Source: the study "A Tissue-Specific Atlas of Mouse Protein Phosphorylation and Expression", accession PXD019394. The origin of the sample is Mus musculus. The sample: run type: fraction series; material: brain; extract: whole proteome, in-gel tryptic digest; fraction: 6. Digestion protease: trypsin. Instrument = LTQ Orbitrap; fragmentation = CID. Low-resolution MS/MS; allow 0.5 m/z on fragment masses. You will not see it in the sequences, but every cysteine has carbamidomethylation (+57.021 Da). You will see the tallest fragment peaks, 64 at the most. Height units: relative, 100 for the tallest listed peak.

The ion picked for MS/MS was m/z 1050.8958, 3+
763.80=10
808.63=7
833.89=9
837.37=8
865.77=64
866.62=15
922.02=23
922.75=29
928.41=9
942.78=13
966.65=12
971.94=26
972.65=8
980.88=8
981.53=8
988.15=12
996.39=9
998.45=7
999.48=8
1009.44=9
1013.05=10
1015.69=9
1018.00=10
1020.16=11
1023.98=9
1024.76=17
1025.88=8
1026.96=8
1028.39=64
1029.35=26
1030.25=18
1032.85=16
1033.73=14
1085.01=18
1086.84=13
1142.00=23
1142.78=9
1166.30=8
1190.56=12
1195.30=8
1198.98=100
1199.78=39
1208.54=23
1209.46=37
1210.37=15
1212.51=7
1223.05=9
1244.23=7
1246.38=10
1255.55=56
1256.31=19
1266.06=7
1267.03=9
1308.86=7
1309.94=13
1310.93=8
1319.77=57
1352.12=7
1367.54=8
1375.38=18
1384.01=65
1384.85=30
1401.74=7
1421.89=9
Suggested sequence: IDGVEQLNNILVIGM(+15.99)TNRPDLIDEALLR (99%)
Mods: oxidation on M15; Monoisotopic mass: 3149.6754 Da; Precursor error: -3.1 ppm; Explained intensity: 39%; Bonds covered: 7 of 27; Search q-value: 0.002; Protein's organism: Mus musculus; Precursor neutral mass: 3149.666 Da; Residues the ladder does not order: I1-V4, E5-Q6, N9-I10, L11-V12, G14-R28
Peak annotations: 837.37 -> y22+++ or y14++, 865.77 -> y15++, 922.02 -> y16++, 1028.39 -> y18++, 1142.00 -> y20++, 1198.98 -> y21++, 1209.46 -> b11 or b22-H2O++, 1255.55 -> y22++, 1308.86 -> b12, 1384.01 -> y24++, 1421.89 -> b13